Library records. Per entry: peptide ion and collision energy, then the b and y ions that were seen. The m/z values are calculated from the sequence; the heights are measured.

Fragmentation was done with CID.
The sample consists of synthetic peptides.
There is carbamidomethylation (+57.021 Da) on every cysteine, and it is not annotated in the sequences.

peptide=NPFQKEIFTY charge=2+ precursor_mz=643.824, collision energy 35
- 182.08 ... 4 (y(1))
- 212.10 ... 5 (b(2))
- 283.13 ... 64 (y(2))
- 359.17 ... 17 (b(3))
- 430.20 ... 32 (y(3))
- 464.74 ... 1 (y(7)^2)
- 487.23 ... 26 (b(4))
- 502.76 ... 9 (b(8)^2)
- 538.28 ... 46 (y(8)^2)
- 543.28 ... 3 (y(4))
- 553.29 ... 100 (b(9)^2)
- 586.80 ... 69 (y(9)^2)
- 615.32 ... 9 (b(5))
- 672.32 ... 4 (y(5))
- 744.37 ... 15 (b(6))
- 800.42 ... 40 (y(6))
- 857.45 ... 82 (b(7))
- 928.48 ... 49 (y(7))
- 1004.52 ... 100 (b(8))
- 1075.55 ... 18 (y(8))
- 1105.57 ... 23 (b(9))

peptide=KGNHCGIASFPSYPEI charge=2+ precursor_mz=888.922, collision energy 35
- 358.20 ... 53 (y(3))
- 419.70 ... 1 (b(8)^2)
- 437.23 ... 4 (b(4))
- 521.26 ... 10 (y(4))
- 536.75 ... 2 (b(10)^2)
- 585.28 ... 8 (b(11)^2)
- 597.26 ... 4 (b(5))
- 628.80 ... 5 (b(12)^2)
- 654.28 ... 5 (b(6))
- 705.35 ... 64 (y(6))
- 710.33 ... 25 (b(13)^2)
- 739.34 ... 8 (y(13)^2)
- 758.85 ... 19 (b(14)^2)
- 767.36 ... 25 (b(7))
- 796.36 ... 31 (y(14)^2)
- 823.38 ... 63 (b(15)^2)
- 824.87 ... 7 (y(15)^2)
- 838.40 ... 17 (b(8))
- 852.41 ... 23 (y(7))
- 925.43 ... 13 (b(9))
- 939.45 ... 2 (y(8))
- 1010.48 ... 6 (y(9))
- 1072.50 ... 86 (b(10))
- 1169.55 ... 5 (b(11))
- 1180.59 ... 2 (y(11))
- 1256.58 ... 7 (b(12))
- 1340.62 ... 2 (y(12))
- 1419.65 ... 100 (b(13))
- 1516.70 ... 1 (b(14))
- 1648.74 ... 2 (y(15))

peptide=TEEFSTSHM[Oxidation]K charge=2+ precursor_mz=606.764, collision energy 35
- 231.10 ... 55 (b(2))
- 294.15 ... 34 (y(2))
- 353.66 ... 3 (y(6)^2)
- 360.14 ... 58 (b(3))
- 427.20 ... 8 (y(7)^2)
- 431.21 ... 21 (y(3))
- 460.19 ... 11 (b(8)^2)
- 491.72 ... 92 (y(8)^2)
- 507.21 ... 29 (b(4))
- 518.24 ... 45 (y(4))
- 533.71 ... 5 (b(9)^2)
- 556.24 ... 26 (y(9)^2)
- 594.24 ... 26 (b(5))
- 619.29 ... 24 (y(5))
- 695.29 ... 11 (b(6))
- 706.32 ... 92 (y(6))
- 853.39 ... 100 (y(7))
- 919.38 ... 53 (b(8))
- 982.43 ... 87 (y(8))
- 1066.41 ... 18 (b(9))

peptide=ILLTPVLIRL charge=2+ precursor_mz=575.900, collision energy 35
- 227.18 ... 22 (b(2))
- 288.20 ... 12 (y(2))
- 340.26 ... 11 (b(3))
- 355.75 ... 12 (y(6)^2)
- 401.29 ... 5 (y(3))
- 406.27 ... 5 (y(7)^2)
- 441.31 ... 37 (b(4))
- 462.82 ... 8 (y(8)^2)
- 510.35 ... 18 (b(9)^2)
- 514.37 ... 3 (y(4))
- 519.36 ... 13 (y(9)^2)
- 538.36 ... 2 (b(5))
- 613.44 ... 2 (y(5))
- 637.43 ... 2 (b(6))
- 710.49 ... 100 (y(6))
- 750.51 ... 4 (b(7))
- 811.54 ... 37 (y(7))
- 863.60 ... 10 (b(8))
- 924.62 ... 53 (y(8))
- 1037.71 ... 4 (y(9))

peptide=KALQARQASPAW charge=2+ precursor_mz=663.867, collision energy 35
- 205.10 ... 7 (y(1))
- 276.13 ... 12 (y(2))
- 313.22 ... 5 (b(3))
- 373.19 ... 61 (y(3))
- 434.26 ... 4 (b(8)^2)
- 441.28 ... 2 (b(4))
- 443.73 ... 2 (y(8)^2)
- 460.22 ... 26 (y(4))
- 477.78 ... 10 (b(9)^2)
- 512.32 ... 6 (b(5))
- 526.30 ... 12 (b(10)^2)
- 531.26 ... 2 (y(5))
- 561.82 ... 87 (b(11)^2)
- 564.30 ... 1 (y(10)^2)
- 599.82 ... 1 (y(11)^2)
- 668.42 ... 9 (b(6))
- 796.48 ... 9 (b(7))
- 815.42 ... 16 (y(7))
- 867.52 ... 50 (b(8))
- 886.45 ... 26 (y(8))
- 954.55 ... 100 (b(9))
- 1014.51 ... 18 (y(9))
- 1122.64 ... 7 (b(11))
- 1127.60 ... 21 (y(10))
- 1198.63 ... 23 (y(11))

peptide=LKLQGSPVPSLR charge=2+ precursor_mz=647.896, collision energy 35
- 242.19 ... 26 (b(2))
- 288.20 ... 1 (y(2))
- 355.27 ... 16 (b(3))
- 375.24 ... 3 (y(3))
- 412.26 ... 3 (b(8)^2)
- 470.76 ... 2 (y(9)^2)
- 472.29 ... 68 (y(4))
- 483.33 ... 8 (b(4))
- 527.31 ... 8 (y(10)^2)
- 540.35 ... 5 (b(5))
- 571.36 ... 4 (y(5))
- 591.35 ... 26 (y(11)^2)
- 627.38 ... 20 (b(6))
- 668.41 ... 84 (y(6))
- 755.44 ... 29 (y(7))
- 812.46 ... 95 (y(8))
- 823.50 ... 39 (b(8))
- 920.56 ... 3 (b(9))
- 940.52 ... 71 (y(9))
- 1007.59 ... 1 (b(10))
- 1053.61 ... 100 (y(10))
- 1120.67 ... 7 (b(11))

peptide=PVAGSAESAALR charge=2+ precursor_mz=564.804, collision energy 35
- 197.13 ... 15 (b(2))
- 268.17 ... 10 (b(3))
- 288.20 ... 2 (y(2))
- 325.19 ... 3 (b(4))
- 359.24 ... 4 (y(3))
- 412.22 ... 4 (b(5))
- 430.28 ... 4 (y(4))
- 466.74 ... 3 (y(10)^2)
- 483.26 ... 4 (b(6))
- 516.28 ... 2 (y(11)^2)
- 517.31 ... 14 (y(5))
- 612.30 ... 5 (b(7))
- 646.35 ... 17 (y(6))
- 699.33 ... 2 (b(8))
- 717.39 ... 18 (y(7))
- 770.37 ... 1 (b(9))
- 804.42 ... 12 (y(8))
- 841.41 ... 2 (b(10))
- 861.44 ... 32 (y(9))
- 932.48 ... 100 (y(10))
- 954.49 ... 2 (b(11))
- 1031.55 ... 5 (y(11))

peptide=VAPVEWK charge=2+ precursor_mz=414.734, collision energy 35
- 171.11 ... 11 (b(2))
- 329.68 ... 100 (y(5)^2)
- 333.19 ... 1 (y(2))
- 496.28 ... 1 (b(5))
- 658.36 ... 38 (y(5))

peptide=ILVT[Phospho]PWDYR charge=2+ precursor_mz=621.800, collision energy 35
- 227.18 ... 24 (b(2))
- 320.15 ... 4 (y(4)^2)
- 326.24 ... 8 (b(3))
- 338.18 ... 45 (y(2))
- 368.67 ... 3 (y(5)^2)
- 453.21 ... 3 (y(3))
- 459.18 ... 17 (y(6)^2)
- 507.26 ... 13 (b(4))
- 508.72 ... 28 (y(7)^2)
- 565.26 ... 20 (y(8)^2)
- 604.31 ... 100 (b(5))
- 639.29 ... 9 (y(4))
- 736.34 ... 45 (y(5))
- 790.39 ... 1 (b(6))
- 905.42 ... 21 (b(7))
- 917.36 ... 20 (y(6))
- 1016.42 ... 31 (y(7))
- 1068.48 ... 6 (b(8))

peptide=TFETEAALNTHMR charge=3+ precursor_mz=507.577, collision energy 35
- 222.11 ... 3 (y(3)^2)
- 249.12 ... 19 (b(2))
- 378.17 ... 4 (b(3))
- 386.20 ... 2 (y(6)^2)
- 421.72 ... 2 (y(7)^2)
- 457.24 ... 6 (y(8)^2)
- 479.21 ... 2 (b(4))
- 521.76 ... 4 (y(9)^2)
- 572.28 ... 28 (y(10)^2)
- 608.26 ... 1 (b(5))
- 636.80 ... 100 (y(11)^2)
- 658.31 ... 2 (y(5))
- 710.34 ... 7 (y(12)^2)

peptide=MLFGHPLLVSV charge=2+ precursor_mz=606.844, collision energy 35
- 205.12 ... 41 (y(2))
- 245.13 ... 12 (b(2))
- 304.19 ... 9 (y(3))
- 342.17 ... 3 (b(6)^2)
- 382.74 ... 2 (y(7)^2)
- 392.20 ... 4 (b(3))
- 398.71 ... 2 (b(7)^2)
- 411.25 ... 1 (y(8)^2)
- 417.27 ... 3 (y(4))
- 449.22 ... 2 (b(4))
- 455.25 ... 4 (b(8)^2)
- 484.78 ... 8 (y(9)^2)
- 504.79 ... 28 (b(9)^2)
- 530.35 ... 4 (y(5))
- 541.32 ... 4 (y(10)^2)
- 548.30 ... 81 (b(10)^2)
- 586.28 ... 9 (b(5))
- 627.41 ... 6 (y(6))
- 764.47 ... 2 (y(7))
- 796.42 ... 5 (b(7))
- 821.49 ... 6 (y(8))
- 909.50 ... 28 (b(8))
- 968.56 ... 23 (y(9))
- 1008.57 ... 100 (b(9))
- 1095.60 ... 9 (b(10))

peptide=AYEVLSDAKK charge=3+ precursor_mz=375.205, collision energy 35
- 147.11 ... 3 (y(1))
- 235.11 ... 21 (b(2))
- 275.21 ... 4 (y(2))
- 331.20 ... 6 (y(6)^2)
- 346.24 ... 3 (y(3))
- 364.15 ... 6 (b(3))
- 380.73 ... 2 (y(7)^2)
- 445.25 ... 100 (y(8)^2)
- 461.27 ... 2 (y(4))
- 463.22 ... 4 (b(4))
- 489.25 ... 2 (b(9)^2)
- 526.78 ... 19 (y(9)^2)
- 548.30 ... 6 (y(5))
- 661.39 ... 3 (y(6))